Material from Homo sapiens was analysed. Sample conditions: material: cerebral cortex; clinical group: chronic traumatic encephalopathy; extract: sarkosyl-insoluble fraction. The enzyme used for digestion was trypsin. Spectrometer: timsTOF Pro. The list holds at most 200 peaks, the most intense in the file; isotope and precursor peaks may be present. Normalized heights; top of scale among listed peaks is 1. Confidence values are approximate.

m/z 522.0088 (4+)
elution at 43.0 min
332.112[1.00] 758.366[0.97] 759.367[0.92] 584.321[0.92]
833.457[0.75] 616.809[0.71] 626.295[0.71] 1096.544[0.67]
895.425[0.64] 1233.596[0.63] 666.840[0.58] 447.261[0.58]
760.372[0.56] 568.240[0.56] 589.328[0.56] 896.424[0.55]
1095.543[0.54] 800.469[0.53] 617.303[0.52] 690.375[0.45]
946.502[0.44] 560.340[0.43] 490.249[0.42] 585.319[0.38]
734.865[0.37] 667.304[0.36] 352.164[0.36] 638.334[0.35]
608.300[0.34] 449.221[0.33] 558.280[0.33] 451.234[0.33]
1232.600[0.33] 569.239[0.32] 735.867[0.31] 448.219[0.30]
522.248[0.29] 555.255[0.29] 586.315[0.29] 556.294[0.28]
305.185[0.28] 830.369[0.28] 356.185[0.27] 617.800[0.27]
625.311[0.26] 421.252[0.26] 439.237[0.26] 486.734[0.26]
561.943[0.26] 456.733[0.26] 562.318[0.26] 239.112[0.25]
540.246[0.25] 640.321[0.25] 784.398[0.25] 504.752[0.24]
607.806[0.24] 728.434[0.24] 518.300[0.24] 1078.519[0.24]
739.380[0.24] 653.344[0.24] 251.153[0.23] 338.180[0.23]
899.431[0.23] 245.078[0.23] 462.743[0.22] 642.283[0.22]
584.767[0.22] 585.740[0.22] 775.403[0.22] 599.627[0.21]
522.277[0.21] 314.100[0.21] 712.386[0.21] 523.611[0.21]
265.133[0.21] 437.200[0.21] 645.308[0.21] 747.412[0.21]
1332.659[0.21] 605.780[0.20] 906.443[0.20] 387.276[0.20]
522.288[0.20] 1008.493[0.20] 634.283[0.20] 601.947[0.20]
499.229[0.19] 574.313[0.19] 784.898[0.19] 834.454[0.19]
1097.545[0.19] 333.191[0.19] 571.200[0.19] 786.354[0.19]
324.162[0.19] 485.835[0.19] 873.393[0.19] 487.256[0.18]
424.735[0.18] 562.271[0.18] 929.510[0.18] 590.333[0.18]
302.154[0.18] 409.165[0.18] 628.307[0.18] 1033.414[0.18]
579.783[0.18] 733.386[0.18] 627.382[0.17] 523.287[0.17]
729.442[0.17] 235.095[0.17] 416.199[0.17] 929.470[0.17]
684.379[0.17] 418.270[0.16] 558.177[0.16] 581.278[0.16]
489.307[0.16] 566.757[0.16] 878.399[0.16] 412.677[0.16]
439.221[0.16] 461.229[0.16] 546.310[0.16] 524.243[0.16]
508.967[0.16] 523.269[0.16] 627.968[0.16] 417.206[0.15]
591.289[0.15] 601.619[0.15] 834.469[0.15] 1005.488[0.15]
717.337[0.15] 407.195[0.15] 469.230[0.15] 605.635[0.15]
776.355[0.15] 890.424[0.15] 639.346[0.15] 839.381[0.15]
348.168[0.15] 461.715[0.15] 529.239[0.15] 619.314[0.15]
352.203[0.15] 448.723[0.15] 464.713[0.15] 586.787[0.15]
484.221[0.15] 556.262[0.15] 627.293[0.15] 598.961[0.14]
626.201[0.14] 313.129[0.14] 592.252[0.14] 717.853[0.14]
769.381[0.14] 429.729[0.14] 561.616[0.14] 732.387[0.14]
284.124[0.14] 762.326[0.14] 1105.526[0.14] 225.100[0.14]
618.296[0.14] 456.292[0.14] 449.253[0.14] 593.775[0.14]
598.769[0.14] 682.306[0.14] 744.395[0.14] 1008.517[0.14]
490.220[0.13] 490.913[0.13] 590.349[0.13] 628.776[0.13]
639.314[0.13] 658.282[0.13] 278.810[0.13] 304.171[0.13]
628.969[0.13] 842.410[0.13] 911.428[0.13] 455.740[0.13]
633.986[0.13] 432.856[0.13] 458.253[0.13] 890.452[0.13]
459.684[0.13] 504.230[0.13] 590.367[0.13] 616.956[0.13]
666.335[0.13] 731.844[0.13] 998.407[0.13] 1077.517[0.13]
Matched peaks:
314.100  int. SED-18
332.112  int. SED
338.180  int. HSL
352.164  int. DVH
421.252  y3
448.219  y6^2
448.723  y6^2 13C
451.234  int. DVHV
461.229  int. HVHS
486.734  b9-18^2
490.249  y11^3
504.752  y7^2
561.616  y13^3
584.321  y4
585.319  y4 13C
586.787  b11-18^2
607.806  y9-18^2
608.300  y9-17^2
616.809  y9^2
666.335  y10^2
734.865  y11^2
758.366  y5
759.367  y5 13C
760.372  y5 13C2
775.403  y12-18^2
784.398  y12^2
784.898  y12^2 13C
878.399  y6-17
895.425  y6
896.424  y6 13C
906.443  y14^2
1008.493  y7
1077.517  b10
1078.519  y8-17
1095.543  y8
1096.544  y8 13C
1097.545  y8 13C2
1232.600  y9
ID: SVSEDVHVHSLHC[Propionamide]YFVR, 99%
Mods: propionamide on C13
Chemical formula: C92H137N27O27S
Theoretical neutral mass: 2083.9898 Da
Bonds covered: 12 of 16
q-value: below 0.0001
From protein: Acyl-coenzyme A thioesterase 8 (ACOT8, O14734)
Protein positions: 70-86
Observed mass: 2084.006 Da
Order not shown by the fragments: S1-S3, F15-R17